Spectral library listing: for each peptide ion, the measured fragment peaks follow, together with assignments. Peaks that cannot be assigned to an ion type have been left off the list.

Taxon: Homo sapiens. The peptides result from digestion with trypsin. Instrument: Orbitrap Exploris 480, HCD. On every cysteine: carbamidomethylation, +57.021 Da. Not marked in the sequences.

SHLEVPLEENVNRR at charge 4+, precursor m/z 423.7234
pico m/z 110.071, int. 22 [imm. H]
pico m/z 175.118, int. 33 [y1]
pico m/z 225.097, int. 57 [b2]
pico m/z 329.687, int. 11 [y5^2]
pico m/z 338.180, int. 43 [b3]
pico m/z 376.200, int. 17 [y9^3]
pico m/z 394.210, int. 28 [y6^2]
pico m/z 428.231, int. 11 [y3-NH3]
pico m/z 449.726, int. 18 [y7-H2O^2]
pico m/z 458.731, int. 84 [y7^2]
pico m/z 467.222, int. 75 [b4]
pico m/z 515.273, int. 100 [y8^2]
pico m/z 555.281, int. 9 [y9-NH3^2]
pico m/z 563.798, int. 71 [y9^2]
pico m/z 566.289, int. 42 [b5]
pico m/z 770.383, int. 11 [y6-NH3]
pico m/z 899.428, int. 11 [y7-NH3]
ID confidence: high, 99%